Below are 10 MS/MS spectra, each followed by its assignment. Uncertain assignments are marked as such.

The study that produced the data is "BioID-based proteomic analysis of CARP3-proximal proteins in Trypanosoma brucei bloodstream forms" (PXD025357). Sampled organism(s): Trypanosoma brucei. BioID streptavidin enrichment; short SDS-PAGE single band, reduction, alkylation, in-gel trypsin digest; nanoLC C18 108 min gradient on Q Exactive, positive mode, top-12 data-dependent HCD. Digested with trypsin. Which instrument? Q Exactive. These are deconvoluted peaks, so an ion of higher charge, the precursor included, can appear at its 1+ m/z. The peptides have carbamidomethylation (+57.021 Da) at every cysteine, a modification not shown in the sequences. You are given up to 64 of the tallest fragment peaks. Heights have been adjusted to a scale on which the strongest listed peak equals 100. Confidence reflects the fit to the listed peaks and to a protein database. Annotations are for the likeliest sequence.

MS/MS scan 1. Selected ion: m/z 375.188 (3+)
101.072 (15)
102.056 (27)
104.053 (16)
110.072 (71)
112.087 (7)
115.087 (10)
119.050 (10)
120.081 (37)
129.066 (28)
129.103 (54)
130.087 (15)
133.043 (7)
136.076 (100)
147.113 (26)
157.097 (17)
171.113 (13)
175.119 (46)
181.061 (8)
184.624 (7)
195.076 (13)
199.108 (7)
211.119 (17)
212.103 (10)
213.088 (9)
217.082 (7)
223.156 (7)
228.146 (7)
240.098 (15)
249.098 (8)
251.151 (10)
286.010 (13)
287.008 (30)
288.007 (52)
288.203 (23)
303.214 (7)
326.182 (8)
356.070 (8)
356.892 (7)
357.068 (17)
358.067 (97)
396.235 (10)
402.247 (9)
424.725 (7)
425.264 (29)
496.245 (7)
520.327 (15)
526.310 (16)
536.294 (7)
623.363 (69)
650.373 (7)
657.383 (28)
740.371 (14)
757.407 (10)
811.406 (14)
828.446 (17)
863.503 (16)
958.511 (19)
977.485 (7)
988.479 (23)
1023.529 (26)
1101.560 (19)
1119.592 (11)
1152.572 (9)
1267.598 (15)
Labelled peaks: immonium H = 110.072; y5 = 623.363; y1 = 175.119; y3 = 425.264; a1 = 102.056; y2 = 288.203; y4 = 526.310; immonium Q = 101.072; b2-H2O = 240.098; immonium R-NH3 = 112.087; y7-H2O^2 = 424.725; y8-NH3 = 977.485
Best match: EQENPTHLR
Probability correct: 95%

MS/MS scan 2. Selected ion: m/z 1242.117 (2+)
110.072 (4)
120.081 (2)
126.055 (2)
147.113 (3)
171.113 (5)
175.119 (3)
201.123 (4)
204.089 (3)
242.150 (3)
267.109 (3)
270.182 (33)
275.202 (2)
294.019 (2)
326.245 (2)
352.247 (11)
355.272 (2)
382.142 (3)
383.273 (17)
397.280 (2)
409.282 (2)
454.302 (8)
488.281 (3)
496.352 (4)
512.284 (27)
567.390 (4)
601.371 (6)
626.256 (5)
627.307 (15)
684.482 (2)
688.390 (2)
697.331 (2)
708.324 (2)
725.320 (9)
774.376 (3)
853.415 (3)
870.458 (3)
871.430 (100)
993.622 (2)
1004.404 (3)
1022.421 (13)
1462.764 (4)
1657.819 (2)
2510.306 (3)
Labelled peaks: none
Best match: unidentified

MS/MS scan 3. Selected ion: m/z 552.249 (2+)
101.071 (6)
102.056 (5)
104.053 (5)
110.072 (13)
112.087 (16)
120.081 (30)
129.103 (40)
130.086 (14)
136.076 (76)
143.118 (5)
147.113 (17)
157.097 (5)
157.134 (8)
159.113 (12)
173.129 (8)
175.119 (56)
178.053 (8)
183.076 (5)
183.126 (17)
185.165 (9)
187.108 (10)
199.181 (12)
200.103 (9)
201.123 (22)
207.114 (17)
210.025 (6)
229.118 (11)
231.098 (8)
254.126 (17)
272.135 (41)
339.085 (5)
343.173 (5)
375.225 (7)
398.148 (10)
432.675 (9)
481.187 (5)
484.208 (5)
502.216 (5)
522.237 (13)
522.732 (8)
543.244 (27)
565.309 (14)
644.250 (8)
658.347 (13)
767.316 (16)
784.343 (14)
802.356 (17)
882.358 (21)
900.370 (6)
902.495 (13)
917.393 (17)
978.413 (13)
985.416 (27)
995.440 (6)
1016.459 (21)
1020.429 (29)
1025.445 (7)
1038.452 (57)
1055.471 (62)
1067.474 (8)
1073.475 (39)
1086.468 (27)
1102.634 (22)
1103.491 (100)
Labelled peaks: none
Best match: unknown

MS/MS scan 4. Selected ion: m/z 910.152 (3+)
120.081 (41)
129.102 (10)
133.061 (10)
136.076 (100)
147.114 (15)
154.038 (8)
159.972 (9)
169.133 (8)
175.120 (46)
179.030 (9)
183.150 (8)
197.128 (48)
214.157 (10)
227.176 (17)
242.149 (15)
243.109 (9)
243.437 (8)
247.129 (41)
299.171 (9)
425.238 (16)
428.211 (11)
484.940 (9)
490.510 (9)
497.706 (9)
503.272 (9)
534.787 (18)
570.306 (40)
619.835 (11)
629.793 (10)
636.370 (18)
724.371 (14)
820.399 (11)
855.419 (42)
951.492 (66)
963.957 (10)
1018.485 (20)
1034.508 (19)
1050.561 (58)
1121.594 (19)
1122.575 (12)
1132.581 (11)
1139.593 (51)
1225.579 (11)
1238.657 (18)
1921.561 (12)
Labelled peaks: none
Best match: unidentified

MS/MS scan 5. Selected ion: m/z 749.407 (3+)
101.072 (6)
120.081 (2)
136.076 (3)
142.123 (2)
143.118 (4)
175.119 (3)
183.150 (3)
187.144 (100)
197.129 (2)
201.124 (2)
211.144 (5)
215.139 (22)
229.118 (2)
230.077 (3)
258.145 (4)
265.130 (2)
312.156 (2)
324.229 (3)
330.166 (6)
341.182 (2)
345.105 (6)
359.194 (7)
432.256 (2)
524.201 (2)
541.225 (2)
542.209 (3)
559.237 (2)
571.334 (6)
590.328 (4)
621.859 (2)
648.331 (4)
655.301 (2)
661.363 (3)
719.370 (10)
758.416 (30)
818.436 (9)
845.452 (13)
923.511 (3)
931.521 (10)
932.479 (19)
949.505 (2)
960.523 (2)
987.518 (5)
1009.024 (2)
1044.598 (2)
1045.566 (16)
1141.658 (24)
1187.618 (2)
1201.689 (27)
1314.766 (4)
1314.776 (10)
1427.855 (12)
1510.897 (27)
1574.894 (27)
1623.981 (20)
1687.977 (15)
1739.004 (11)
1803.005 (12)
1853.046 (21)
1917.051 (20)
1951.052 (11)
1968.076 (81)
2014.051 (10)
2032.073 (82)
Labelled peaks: none
Best match: not identified

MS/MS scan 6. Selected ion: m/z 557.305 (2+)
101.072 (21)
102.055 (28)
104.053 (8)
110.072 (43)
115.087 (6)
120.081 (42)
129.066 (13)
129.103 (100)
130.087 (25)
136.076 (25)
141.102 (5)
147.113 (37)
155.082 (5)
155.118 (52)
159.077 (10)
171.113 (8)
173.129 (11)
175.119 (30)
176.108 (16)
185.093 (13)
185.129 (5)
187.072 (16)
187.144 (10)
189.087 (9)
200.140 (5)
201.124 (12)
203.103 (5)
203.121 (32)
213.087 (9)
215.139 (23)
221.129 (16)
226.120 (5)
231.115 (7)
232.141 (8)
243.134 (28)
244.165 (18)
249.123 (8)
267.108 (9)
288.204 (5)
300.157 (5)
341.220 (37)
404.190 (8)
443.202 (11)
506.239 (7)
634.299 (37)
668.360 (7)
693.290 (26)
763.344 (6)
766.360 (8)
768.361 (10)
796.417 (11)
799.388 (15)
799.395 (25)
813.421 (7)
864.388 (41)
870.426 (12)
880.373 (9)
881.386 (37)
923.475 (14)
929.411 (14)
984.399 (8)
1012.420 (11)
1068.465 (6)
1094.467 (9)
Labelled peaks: none
Best match: none found

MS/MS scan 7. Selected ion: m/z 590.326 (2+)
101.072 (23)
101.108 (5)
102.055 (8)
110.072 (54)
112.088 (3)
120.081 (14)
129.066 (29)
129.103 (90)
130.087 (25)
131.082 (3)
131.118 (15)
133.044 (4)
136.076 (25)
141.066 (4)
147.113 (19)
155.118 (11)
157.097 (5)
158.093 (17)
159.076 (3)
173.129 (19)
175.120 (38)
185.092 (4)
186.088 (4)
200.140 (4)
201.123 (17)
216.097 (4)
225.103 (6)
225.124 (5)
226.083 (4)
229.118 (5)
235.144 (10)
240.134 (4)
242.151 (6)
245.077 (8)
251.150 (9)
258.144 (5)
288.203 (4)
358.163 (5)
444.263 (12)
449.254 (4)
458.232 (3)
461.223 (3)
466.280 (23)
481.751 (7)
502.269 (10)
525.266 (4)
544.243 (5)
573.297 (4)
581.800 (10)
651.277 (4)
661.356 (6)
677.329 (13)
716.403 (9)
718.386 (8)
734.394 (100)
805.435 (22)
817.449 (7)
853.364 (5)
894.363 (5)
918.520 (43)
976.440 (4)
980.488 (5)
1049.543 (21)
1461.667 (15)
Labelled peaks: none
Best match: no confident match

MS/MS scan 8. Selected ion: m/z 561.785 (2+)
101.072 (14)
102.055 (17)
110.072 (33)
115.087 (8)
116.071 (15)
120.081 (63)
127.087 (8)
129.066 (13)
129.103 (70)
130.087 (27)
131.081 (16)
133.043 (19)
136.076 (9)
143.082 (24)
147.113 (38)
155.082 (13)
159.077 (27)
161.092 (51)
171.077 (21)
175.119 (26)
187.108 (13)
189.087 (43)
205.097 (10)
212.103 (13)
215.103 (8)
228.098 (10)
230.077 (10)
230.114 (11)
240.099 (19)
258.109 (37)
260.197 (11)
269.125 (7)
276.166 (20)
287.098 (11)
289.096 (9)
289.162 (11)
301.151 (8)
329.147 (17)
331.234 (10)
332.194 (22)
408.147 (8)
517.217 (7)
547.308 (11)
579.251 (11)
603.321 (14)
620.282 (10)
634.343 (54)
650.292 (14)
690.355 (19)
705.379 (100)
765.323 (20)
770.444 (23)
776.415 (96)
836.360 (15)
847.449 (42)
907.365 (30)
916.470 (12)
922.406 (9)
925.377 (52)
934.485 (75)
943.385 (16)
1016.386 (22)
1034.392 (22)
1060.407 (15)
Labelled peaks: none
Best match: unidentified

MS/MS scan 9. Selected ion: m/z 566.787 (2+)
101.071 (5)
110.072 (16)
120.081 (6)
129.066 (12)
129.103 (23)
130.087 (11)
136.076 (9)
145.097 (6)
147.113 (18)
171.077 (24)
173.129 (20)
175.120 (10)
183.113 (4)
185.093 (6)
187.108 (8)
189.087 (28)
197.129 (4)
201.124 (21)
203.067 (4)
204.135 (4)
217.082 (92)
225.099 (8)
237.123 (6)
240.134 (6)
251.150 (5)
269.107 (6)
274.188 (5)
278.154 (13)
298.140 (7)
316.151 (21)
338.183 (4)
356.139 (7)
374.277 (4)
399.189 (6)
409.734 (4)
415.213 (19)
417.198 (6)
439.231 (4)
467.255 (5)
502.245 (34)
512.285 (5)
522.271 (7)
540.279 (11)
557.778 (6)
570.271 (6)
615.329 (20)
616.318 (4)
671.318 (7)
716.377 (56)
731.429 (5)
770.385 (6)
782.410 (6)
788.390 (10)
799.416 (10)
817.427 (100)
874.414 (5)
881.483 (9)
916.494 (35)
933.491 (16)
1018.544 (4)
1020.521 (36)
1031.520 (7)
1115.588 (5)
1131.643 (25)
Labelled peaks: none
Best match: unknown

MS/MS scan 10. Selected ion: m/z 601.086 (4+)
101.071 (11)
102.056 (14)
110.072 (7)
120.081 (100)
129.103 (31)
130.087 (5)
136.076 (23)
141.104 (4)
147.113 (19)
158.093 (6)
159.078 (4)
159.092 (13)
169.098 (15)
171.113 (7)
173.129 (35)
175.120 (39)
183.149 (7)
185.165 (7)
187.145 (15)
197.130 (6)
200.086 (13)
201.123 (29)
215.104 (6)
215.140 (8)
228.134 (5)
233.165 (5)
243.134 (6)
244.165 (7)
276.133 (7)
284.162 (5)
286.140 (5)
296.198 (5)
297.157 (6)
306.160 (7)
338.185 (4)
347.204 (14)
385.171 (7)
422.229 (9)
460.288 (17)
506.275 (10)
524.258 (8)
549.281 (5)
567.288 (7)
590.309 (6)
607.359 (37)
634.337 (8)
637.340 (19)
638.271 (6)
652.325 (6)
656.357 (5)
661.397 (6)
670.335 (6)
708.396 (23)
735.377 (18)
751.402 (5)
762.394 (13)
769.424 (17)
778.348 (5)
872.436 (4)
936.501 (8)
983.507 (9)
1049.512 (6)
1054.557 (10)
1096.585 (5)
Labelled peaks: immonium F = 120.081; y1-H2O = 129.103; y1 = 147.113; b7 = 735.377; y6 = 769.424; immonium Q = 101.071; y9 = 1054.557; y2 = 244.165; b5 = 567.288; immonium H = 110.072; y5 = 656.357; b5-H2O = 549.281; internal-VDA = 286.140; y1-NH3 = 130.087
Best match: SQHTLPALSLTVVDAVLQHFPK
Probability correct: 90%